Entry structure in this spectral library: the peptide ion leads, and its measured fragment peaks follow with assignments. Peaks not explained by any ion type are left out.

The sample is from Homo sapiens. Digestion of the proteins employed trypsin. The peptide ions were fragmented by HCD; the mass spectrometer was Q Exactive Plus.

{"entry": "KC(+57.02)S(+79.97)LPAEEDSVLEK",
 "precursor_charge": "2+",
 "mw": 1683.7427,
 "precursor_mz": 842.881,
 "moz": [102.055, 129.102, 130.086, 133.043, 147.113, 258.144, 271.121, 272.106, 276.155, 289.133, 298.140, 358.154, 389.240, 427.180, 471.238, 488.309, 542.206, 558.773, 575.341, 599.231, 615.312, 690.360, 768.367, 793.890, 819.405, 834.357, 948.442, 1019.484, 1098.514, 1116.541, 1179.433, 1198.520, 1229.633, 1298.659, 1311.610, 1458.663],
 "RelativeIntensity": [6, 61, 13, 6, 27, 23, 7, 11, 19, 34, 7, 11, 24, 6, 36, 3, 8, 13, 17, 3, 6, 8, 3, 63, 9, 3, 6, 6, 7, 100, 5, 8, 15, 19, 5, 6],
 "label": ["imm E", "y1-H2O+", "y1-NH3+", "imm C(cam)", "y1+", "y2-H2O+", "b2-H2O+", "b2-NH3+", "y2+", "b2+", "int. PAE", "b3-H3PO4+", "y3+", "int. PAEE", "b4-H3PO4+", "y4+", "int. PAEED", "y10++", "y5+", "b10++", "y11++", "y6+", "b7-H3PO4+", "precursor-H3PO4++", "y7+", "precursor-NH3++", "y8+", "y9+", "y10-H2O+", "y10+", "b10-H2O+", "b11-H3PO4+", "y11+", "y12-H3PO4+", "b12-H3PO4+", "y13-H3PO4+"]}
ID confidence: very high

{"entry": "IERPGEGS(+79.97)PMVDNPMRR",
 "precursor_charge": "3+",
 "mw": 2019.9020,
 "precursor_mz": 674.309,
 "moz": [102.055, 112.088, 175.119, 187.071, 215.139, 243.133, 271.646, 280.161, 328.668, 337.182, 394.695, 399.234, 444.231, 453.226, 542.291, 549.763, 558.277, 621.298, 641.649, 656.328, 682.348, 762.855, 771.357, 808.394, 874.912, 1036.486, 1250.587],
 "RelativeIntensity": [7, 3, 11, 1, 3, 3, 1, 4, 3, 30, 2, 4, 3, 3, 2, 2, 22, 3, 100, 1, 2, 10, 2, 11, 2, 1, 5],
 "label": ["imm E", "imm R-NH3", "y1+", "int. GE", "a2+", "b2+", "y4-NH3++", "y4++", "y5-NH3++", "y5++", "y6++", "b3+", "y7++", "b9-H3PO4++", "y4-NH3+", "y9-NH3++", "y9++", "y11-H3PO4++", "precursor-H3PO4+++", "y5-NH3+", "b6+", "y14-H3PO4++", "y6-NH3+", "b8-H3PO4+", "b16-H3PO4++", "b10-H3PO4+", "b12-H3PO4+"]}
ID confidence: very high